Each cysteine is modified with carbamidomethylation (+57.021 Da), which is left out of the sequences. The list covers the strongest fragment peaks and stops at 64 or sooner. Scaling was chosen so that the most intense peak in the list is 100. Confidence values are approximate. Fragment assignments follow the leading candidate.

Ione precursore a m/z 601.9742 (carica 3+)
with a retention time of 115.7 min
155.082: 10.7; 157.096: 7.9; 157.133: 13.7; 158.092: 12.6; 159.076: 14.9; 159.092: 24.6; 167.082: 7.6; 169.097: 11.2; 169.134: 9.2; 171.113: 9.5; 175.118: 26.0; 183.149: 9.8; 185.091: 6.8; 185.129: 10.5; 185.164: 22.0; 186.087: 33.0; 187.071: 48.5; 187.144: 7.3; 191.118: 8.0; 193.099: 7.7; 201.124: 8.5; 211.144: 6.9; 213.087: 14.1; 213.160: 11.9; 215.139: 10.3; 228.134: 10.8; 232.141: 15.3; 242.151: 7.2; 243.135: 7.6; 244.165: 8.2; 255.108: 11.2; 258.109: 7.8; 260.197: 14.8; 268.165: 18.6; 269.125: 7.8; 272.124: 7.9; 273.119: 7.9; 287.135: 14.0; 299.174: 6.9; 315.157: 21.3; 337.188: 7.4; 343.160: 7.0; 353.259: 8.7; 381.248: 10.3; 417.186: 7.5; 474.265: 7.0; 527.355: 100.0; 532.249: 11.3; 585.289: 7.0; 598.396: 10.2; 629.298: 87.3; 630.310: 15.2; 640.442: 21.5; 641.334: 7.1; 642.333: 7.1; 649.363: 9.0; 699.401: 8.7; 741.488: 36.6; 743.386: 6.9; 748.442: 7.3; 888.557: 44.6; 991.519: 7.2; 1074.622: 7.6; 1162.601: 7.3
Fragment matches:
- 175.118: y1
- 232.141: y2
- 532.249: y5
- 629.298: y6
- 315.157: y6++
- 158.092: y1-NH3
- 258.109: y5-NH3++
Putative peptide: ACSFLIVDGVIPGNEGR (90%)
PTMs: only the fixed ones; Chemical formula: C78H126N22O25S; Share of listed intensity explained: 19%; Cleavages seen: 4 of 16; Organism: Cupriavidus metallidurans; Observed mass: 1802.901 Da; Residues whose order the peaks leave open: A1-I11, G13-E15
Looks chimeric with: GAGEFTLPGLLK/2 at m/z 601.84, with b3 186.087, y2 260.197, y5 527.355, y6 640.442, y7 741.488, y8 888.557, y10 1074.622

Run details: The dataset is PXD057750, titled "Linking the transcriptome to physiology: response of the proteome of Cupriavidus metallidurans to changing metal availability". Source species: Cupriavidus metallidurans CH34. The sample: medium: Tris-buffered mineral salt medium with sodium gluconate. The sample was digested using trypsin. Instrument: Orbitrap Exploris 480 (fragmentation by HCD).